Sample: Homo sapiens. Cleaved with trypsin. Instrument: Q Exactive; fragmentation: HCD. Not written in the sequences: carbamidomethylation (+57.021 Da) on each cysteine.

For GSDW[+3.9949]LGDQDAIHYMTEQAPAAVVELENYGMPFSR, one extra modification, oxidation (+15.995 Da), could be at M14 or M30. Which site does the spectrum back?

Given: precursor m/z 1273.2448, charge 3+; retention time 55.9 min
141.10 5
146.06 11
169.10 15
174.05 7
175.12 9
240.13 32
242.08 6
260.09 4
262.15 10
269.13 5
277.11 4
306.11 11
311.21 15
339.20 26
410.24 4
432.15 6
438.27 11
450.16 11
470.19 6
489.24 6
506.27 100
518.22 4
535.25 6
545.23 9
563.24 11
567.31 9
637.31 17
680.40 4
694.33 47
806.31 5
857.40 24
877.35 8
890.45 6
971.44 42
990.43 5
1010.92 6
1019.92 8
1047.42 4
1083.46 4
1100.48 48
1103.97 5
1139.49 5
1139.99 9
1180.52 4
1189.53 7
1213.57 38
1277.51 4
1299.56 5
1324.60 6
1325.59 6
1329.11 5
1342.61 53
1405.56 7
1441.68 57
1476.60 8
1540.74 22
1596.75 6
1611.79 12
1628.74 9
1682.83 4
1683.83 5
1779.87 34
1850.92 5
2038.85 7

Compatible with y_6 at 694.33, y_9 at 1100.48 and y_12 at 1441.68: M14. Not compatible: M30. M14 bears the modification, and the peptide is GSDW[+3.9949]LGDQDAIHYM[+15.9949]TEQAPAAVVELENYGMPFSR.

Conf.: 90%
Labelled peaks: 141.10 (int AP-CO), 169.10 (int AP), 175.12 (y_1), 240.13 (int APA), 242.08 (b_3-H2O), 260.09 (b_3), 262.15 (y_2), 306.11 (int DW[+3.9949]), 339.20 (int PAAV), 432.15 (b_4-H2O), 438.27 (int PAAVV), 450.16 (b_4), 489.24 (y_4-NH3), 506.27 (y_4), 535.25 (a_5), 545.23 (b_5-H2O), 563.24 (b_5), 567.31 (int PAAVVE), 637.31 (y_5), 694.33 (y_6), 857.40 (y_7), 890.45 (y_16++), 971.44 (y_8), 1010.92 (b_18-H2O++), 1019.92 (b_18++), 1083.46 (y_9-NH3), 1100.48 (y_9), 1103.97 (b_20++), 1139.49 (b_21++), 1139.99 (b_21++ isotope), 1180.52 (b_22-NH3++), 1213.57 (y_10), 1299.56 (b_12), 1324.60 (y_11-H2O), 1325.59 (y_11-NH3), 1342.61 (y_11), 1441.68 (y_12), 1540.74 (y_13), 1611.79 (y_14), 1682.83 (y_15), 1683.83 (y_15 isotope), 1779.87 (y_16), 1850.92 (y_17), 2038.85 (b_18)